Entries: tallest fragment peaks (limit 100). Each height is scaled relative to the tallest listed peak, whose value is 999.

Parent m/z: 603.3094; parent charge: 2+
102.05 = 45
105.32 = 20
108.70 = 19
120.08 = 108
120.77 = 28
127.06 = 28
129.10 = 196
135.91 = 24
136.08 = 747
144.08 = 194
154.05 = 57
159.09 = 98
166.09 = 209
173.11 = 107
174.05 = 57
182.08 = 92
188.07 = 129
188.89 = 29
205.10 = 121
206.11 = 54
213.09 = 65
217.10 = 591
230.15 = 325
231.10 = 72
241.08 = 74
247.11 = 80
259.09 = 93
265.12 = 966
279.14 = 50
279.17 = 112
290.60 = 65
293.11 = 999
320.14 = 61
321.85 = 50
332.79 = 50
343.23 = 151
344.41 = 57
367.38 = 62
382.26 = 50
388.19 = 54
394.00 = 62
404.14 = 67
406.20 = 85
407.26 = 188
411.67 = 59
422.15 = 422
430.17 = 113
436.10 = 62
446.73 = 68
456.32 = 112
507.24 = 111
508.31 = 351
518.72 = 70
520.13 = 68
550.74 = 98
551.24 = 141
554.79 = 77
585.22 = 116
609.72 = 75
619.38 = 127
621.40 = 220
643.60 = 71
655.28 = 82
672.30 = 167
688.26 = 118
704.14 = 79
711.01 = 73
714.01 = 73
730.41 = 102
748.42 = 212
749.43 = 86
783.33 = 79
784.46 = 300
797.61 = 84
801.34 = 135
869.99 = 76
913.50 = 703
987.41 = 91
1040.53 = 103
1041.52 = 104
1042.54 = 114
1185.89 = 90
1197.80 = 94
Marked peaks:
- b(2), 293.11
- a(2), 265.12
- imm Y, 136.08
- y(7), 913.50
- b(3), 422.15
- y(4), 508.31
- int. TK, 230.15
- y(6), 784.46
- y(5), 621.40
- y(1), 166.09
- y(3), 407.26
- int. ITK, 343.23
- b(4), 585.22
- y(8), 1042.54
- y(2), 279.17
- int. ITKL, 456.32
- int. EYIT, 507.24
- imm F, 120.08
- b(8), 1040.53
- int. EE, 259.09
- int. EYI, 406.20
- int. EE-H2O, 241.08
- int. EE-CO, 231.10
- b(3)-H2O, 404.14
- int. EYI-H2O, 388.19
- imm E, 102.05
Sequence: YEEYITKLF
Confidence: confident
Monoisotopic mass: 1204.6016 Da
Precursor mass error: +2.2 ppm
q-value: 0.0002
From protein: Ornithine aminotransferase, mitochondrial (OAT, P04181)
Residues: 123-131
Protein's organism: Homo sapiens
Observed mass: 1204.604 Da
Stretches of unproven order: none

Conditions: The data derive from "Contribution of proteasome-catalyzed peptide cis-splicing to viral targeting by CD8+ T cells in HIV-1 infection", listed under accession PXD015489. The sample was obtained from Homo sapiens. Sample conditions: strain: C8166; material: T cell line cells; treatment: HIV-1 IIIB infection; extract: HLA class I-bound peptides (W6/32 immunoprecipitation). Note that the peptides were measured with no protease digestion. Acquisition was done on Orbitrap Fusion Lumos.